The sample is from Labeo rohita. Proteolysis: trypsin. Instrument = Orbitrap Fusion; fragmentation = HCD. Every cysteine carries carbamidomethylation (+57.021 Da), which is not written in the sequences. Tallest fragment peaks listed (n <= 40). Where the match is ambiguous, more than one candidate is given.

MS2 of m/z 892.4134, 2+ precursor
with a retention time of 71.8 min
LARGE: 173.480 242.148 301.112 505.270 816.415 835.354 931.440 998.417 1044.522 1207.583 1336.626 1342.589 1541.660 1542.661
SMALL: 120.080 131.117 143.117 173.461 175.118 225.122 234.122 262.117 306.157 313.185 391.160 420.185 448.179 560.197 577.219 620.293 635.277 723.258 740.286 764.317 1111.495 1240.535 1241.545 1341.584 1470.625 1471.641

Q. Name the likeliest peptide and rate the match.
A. ADNFEYIDPVDGSVSR [high]

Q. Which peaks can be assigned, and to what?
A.
ion	m/z
y1	175.118
y5	505.270
y6	620.293
y8	816.415
y9	931.440
y10	1044.522
y11	1207.583
y12	1336.626
b3	301.112
b4	448.179
b5	577.219
b6	740.286
b5-NH3	560.197
b6-NH3	723.258
b7-H2O	835.354
a4	420.185
NF-CO internal	234.122
NF internal	262.117
NFE internal	391.160
immonium F	120.080

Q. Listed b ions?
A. b3, b4, b5 and b6.